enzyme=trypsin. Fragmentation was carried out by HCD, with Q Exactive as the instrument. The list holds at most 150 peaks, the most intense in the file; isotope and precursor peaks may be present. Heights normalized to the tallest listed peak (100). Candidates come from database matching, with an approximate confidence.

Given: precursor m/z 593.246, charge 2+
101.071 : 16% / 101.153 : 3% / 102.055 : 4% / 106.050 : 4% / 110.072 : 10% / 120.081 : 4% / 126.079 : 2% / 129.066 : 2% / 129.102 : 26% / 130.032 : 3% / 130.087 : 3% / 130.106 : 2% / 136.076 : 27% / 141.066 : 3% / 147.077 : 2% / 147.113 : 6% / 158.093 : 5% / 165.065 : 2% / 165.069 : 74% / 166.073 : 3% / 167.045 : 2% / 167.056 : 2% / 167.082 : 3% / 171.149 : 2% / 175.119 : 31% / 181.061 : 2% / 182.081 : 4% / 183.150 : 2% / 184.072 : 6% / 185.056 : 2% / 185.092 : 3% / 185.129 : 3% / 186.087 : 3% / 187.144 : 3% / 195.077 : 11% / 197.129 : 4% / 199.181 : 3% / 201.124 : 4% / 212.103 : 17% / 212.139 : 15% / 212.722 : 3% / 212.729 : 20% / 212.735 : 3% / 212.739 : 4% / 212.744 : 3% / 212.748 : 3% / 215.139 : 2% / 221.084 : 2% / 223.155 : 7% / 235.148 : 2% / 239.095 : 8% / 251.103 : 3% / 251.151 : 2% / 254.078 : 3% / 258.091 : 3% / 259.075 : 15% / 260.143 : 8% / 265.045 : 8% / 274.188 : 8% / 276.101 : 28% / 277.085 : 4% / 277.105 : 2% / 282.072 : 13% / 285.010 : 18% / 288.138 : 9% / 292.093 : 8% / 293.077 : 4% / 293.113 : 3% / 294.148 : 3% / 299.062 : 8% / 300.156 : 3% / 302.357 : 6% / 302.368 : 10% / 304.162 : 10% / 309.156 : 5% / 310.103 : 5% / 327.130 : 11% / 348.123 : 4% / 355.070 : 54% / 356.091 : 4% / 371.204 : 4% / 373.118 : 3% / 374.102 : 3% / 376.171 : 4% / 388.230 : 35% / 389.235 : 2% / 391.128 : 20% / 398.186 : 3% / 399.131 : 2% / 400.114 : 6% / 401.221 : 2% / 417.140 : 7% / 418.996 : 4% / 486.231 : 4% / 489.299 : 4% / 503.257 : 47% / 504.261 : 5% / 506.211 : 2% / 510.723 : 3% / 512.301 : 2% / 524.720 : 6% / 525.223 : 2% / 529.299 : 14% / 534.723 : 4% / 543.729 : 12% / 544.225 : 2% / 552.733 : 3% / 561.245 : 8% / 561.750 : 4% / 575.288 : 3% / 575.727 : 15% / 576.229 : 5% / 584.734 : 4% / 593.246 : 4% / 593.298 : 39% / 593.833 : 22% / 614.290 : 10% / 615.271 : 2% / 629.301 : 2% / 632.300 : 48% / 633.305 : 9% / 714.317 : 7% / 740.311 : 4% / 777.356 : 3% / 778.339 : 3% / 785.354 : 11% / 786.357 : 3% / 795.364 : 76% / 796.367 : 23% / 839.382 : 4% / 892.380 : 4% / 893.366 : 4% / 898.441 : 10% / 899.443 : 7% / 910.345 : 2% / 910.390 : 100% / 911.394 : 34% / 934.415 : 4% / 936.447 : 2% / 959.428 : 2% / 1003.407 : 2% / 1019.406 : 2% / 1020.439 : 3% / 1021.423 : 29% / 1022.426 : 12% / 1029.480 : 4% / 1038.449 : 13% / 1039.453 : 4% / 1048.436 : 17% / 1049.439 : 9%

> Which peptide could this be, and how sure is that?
{"M(ox)QDYEDNVR": "99%"}

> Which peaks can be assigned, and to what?
y1 175.119
y2 274.188
y3 388.230
y4 503.257
y5 632.300
y6 795.364
y6(2+) 398.186
y7 910.390
y8 1038.449
b2 276.101
b3 391.128
y1-NH3 158.093
y3-NH3 371.204
y4-NH3 486.231
y5-H2O 614.290
y5-NH3 615.271
y6-H2O 777.356
y6-NH3 778.339
y7-H2O 892.380
y7-NH3 893.366
y8-H2O 1020.439
y8-NH3 1021.423
y8-H2O(2+) 510.723
b2-CH4SO 212.103
b2-H2O 258.091
b2-NH3 259.075
b3-CH4SO 327.130
b3-H2O 373.118
b3-NH3 374.102
precursor-CH4SO(2+) 561.245
precursor-NH3(2+) 584.734
precursor(2+) 593.246
int. YE 293.113
imm. Q 101.071
imm. E 102.055
imm. Y 136.076
b2 isotope 277.105
y3 isotope 389.235
y4 isotope 504.261
precursor-CH4SO(2+) isotope 561.750
y5 isotope 633.305
y6 isotope 796.367
y7 isotope 911.394
y8-NH3 isotope 1022.426
y8 isotope 1039.453

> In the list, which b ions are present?
b2 and b3.

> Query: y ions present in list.
y1, y2, y3, y4, y5, y6, y7 and y8.

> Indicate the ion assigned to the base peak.
m/z: 910.390 | Ion: y7 | Description: the last 7 residues (DYEDNVR), charge 1+